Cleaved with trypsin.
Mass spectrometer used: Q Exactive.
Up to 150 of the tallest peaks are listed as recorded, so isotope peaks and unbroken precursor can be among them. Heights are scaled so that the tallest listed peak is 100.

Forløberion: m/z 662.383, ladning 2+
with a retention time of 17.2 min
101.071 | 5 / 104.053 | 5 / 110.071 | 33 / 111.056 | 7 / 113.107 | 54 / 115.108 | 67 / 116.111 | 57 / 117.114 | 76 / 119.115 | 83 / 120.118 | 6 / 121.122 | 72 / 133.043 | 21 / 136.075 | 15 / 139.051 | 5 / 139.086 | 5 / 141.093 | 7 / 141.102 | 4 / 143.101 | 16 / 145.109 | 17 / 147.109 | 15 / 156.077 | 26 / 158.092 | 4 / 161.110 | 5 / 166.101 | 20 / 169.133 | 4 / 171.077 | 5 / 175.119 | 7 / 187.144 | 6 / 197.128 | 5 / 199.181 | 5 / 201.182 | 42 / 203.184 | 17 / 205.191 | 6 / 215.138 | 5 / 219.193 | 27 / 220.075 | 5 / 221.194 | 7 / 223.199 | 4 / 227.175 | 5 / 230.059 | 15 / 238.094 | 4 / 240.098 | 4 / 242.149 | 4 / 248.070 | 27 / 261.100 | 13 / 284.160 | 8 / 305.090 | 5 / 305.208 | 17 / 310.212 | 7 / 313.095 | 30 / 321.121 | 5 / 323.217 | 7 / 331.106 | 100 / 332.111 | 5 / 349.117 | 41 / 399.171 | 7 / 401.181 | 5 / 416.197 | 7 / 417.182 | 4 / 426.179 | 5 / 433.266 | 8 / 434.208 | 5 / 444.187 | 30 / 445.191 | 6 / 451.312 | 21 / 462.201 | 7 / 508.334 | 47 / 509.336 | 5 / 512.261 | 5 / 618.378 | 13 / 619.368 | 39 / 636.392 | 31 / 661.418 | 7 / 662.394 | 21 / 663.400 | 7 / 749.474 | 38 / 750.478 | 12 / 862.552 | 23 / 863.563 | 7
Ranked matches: {"C[+57.0215]STILLQGK[+304.2054]": 0.99}
PTMs: carbamidomethylation on C1 and an iTRAQ 8-plex tag on K9
Formula: C50[13C]7H102N15[15N]O17S
Matched intensity: 67%
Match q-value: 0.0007
Neutral mass: 1322.751 Da
Order not fixed by the main ion series: C1-S2
Fragment ions: 331.106 (b3-H2O+) | 119.115 (reporter ion) | 117.114 (reporter ion) | 121.122 (reporter ion) | 115.108 (reporter ion) | 116.111 (reporter ion) | 113.107 (reporter ion) | 508.334 (y2+) | 349.117 (b3+) | 619.368 (y3-NH3+) | 749.474 (y4+) | 636.392 (y3+) | 444.187 (b4-H2O+) | 248.070 (b2+) | 862.552 (y5+) | 133.043 (a1+) | 451.312 (y1+) | 305.208 (cleaved tag) | 230.059 (b2-H2O+) | 618.378 (y3-H2O+) | 750.478 (y4+ isotope) | 462.201 (b4+) | 863.563 (y5+ isotope) | 187.144 (internal TI-CO) | 120.118 (reporter ion) | 445.191 (b4-H2O+ isotope) | 332.111 (b3-H2O+ isotope) | 220.075 (a2+) | 509.336 (y2+ isotope) | 321.121 (a3+) | 215.138 (internal TI) | 227.175 (internal IL) | 101.071 (Imm-Q) | 197.128 (internal TI-H2O) | 242.149 (internal LQ)